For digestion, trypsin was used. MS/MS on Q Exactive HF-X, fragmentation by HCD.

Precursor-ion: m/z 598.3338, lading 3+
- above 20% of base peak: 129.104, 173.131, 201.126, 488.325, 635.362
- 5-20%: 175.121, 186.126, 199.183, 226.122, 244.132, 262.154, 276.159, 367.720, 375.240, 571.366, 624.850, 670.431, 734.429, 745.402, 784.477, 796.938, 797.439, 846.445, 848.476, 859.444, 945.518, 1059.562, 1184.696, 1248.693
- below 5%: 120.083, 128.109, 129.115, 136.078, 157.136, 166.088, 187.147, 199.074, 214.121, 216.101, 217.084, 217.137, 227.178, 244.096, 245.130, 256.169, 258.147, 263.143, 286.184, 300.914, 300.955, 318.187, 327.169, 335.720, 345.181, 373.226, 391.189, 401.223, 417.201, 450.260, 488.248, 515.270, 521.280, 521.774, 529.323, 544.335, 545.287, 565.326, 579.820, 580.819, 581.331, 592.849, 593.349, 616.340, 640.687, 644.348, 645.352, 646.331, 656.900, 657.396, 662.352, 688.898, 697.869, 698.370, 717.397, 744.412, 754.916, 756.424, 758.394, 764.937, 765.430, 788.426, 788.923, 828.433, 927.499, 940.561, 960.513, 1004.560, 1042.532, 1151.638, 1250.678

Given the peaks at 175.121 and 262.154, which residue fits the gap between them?
Gap: 87.033 | Match: serine (S) | Residue mass: 87.032

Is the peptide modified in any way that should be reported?
Yes, the peptide is modified: oxidation on M12.

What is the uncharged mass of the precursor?
The calculation (m/z − 1.00728) × 3 returns 1791.980 Da.

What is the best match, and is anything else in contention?
SLTDKPFGVNVM(ox)LLSR
Confidence: very strong, 99%
Close rivals: nothing close

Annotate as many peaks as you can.
175.121 is y1 | 262.154 is y2 | 375.240 is y3 | 488.325 is y4 | 635.362 is y5 | 318.187 is y5++ | 734.429 is y6 | 367.720 is y6++ | 848.476 is y7 | 1004.560 is y9 | 1151.638 is y10 | 1248.693 is y11 | 624.850 is y11++ | 688.898 is y12++ | 796.938 is y14++ | 201.126 is b2 | 417.201 is b4 | 846.445 is b8 | 945.518 is b9 | 1059.562 is b10 | 579.820 is b11++ | 245.130 is y2-NH3 | 571.366 is y5-CH4SO | 286.184 is y5-CH4SO++ | 670.431 is y6-CH4SO | 335.720 is y6-CH4SO++ | 784.477 is y7-CH4SO | 1184.696 is y11-CH4SO | 592.849 is y11-CH4SO++ | 616.340 is y11-NH3++ | 656.900 is y12-CH4SO++ | 764.937 is y14-CH4SO++ | 788.426 is y14-NH3++ | 828.433 is b8-H2O | 927.499 is b9-H2O | 1042.532 is b10-NH3 | 521.280 is b10-H2O++ | 521.774 is b10-NH3++ | 173.131 is a2 | 186.126 is VN-CO internal | 199.074 is TD-H2O internal | 199.183 is LL-CO internal | 214.121 is VN internal | 217.084 is TD internal | 227.178 is LL internal | 244.132 is DK internal | 327.169 is TDK-H2O internal | 345.181 is TDK internal | 373.226 is KPF internal | 401.223 is PFGV internal | 515.270 is PFGVN internal | 120.083 is F immonium | 129.115 is R immonium | 593.349 is y11-CH4SO++ M+1 | 657.396 is y12-CH4SO++ M+1 | 788.923 is y14-NH3++ M+1 | 797.439 is y14++ M+1

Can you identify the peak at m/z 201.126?
m/z: 201.126 | Ion: b2 | Description: the first 2 residues (SL), charge 1+

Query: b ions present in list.
b2, b4, b8, b9, b10 and b11.